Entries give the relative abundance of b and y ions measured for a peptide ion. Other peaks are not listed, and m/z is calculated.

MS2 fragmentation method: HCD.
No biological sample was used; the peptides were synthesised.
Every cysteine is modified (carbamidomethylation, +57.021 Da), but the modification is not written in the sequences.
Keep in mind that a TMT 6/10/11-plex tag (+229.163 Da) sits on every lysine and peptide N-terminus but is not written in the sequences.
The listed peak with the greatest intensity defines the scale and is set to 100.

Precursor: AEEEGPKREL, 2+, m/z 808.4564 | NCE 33
301.207 33 b1
430.250 30 b2
464.793 29 y6²⁺
529.314 19 y7²⁺
559.292 30 b3
593.835 27 y8²⁺
678.388 45 b8²⁺
688.335 100 b4
742.909 72 b9²⁺
871.556 16 y5
928.578 95 y6
1057.620 22 y7
1186.663 27 y8
1315.706 15 y9

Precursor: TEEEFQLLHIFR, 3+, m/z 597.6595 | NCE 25
175.119 11 y1
286.669 32 y4²⁺
322.187 19 y2
343.211 22 y5²⁺
399.753 16 y6²⁺
435.271 30 y3
460.260 5 b2
463.782 8 y7²⁺
537.316 19 y8²⁺
572.330 100 y4
589.303 16 b3
601.838 5 y9²⁺
678.854 30 b9²⁺
685.414 65 y5
718.346 92 b4
735.396 16 b10²⁺
798.498 46 y6
808.930 8 b11²⁺
865.414 32 b5
926.557 16 y7
993.473 46 b6
1106.557 22 b7
1219.641 14 b8

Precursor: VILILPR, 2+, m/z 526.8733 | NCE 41
175.119 25 y1
272.172 29 y2
329.239 37 b1
385.256 8 y3
442.323 44 b2
498.340 10 y4
555.407 100 b3
611.424 14 y5
668.491 59 b4
724.508 30 y6
781.575 12 b5

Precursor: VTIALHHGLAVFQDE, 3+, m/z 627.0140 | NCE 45
148.060 28 y1
263.087 16 y2
329.239 14 b1
430.286 15 b2
432.779 17 b6²⁺
501.308 27 b7²⁺
529.819 100 b8²⁺
543.370 22 b3
586.361 33 b9²⁺
614.407 72 b4
621.880 23 b10²⁺
671.414 2 b11²⁺
727.492 78 b5
864.550 32 b6

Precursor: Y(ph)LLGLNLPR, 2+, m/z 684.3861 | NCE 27
175.119 16 y1
272.172 100 y2
385.256 34 y3
473.200 16 b1
499.299 23 y4
586.284 9 b2
612.383 11 y5
669.404 24 y6
699.368 29 b3
756.389 12 b4
782.488 9 y7
869.474 16 b5
895.572 8 y8
983.516 22 b6
1096.600 57 b7

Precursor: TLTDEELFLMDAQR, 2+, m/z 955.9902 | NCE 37
175.119 40 y1
303.178 5 y2
331.218 43 b1
374.215 100 y3
444.302 20 b2
489.242 8 y4
545.350 11 b3
620.282 7 y5
660.377 42 b4
733.366 8 y6
789.419 18 b5
880.435 8 y7
918.462 47 b6
993.519 12 y8
1031.546 35 b7
1122.561 10 y9
1178.614 18 b8
1251.604 24 y10
1291.698 7 b9
1366.631 6 y11
1422.739 1 b10
1467.678 10 y12
1537.766 5 b11
1580.762 6 y13

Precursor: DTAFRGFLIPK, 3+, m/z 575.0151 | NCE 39
237.168 11 y2²⁺
345.197 14 b1
376.276 14 y1
410.729 12 b5²⁺
439.240 2 b6²⁺
446.245 4 b2
473.328 100 y2
512.774 6 b7²⁺
517.282 11 b3
530.347 1 y7²⁺
569.316 15 b8²⁺
586.413 11 y3
603.882 1 y8²⁺
625.858 10 b9²⁺
639.400 2 y9²⁺
664.350 6 b4
689.924 13 y10²⁺
699.497 2 y4
903.586 3 y6
1137.625 2 b8
1250.709 3 b9

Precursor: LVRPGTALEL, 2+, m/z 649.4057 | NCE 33
132.102 4 y1
261.145 5 y2
343.254 12 b1
374.229 2 y3
376.753 2 b5²⁺
427.276 3 b6²⁺
442.323 5 b2
462.795 9 b7²⁺
519.337 22 b8²⁺
583.858 100 b9²⁺
598.424 7 b3
700.388 7 y7
856.489 2 y8
924.583 2 b7
955.557 5 y9
1037.667 3 b8
1166.709 1 b9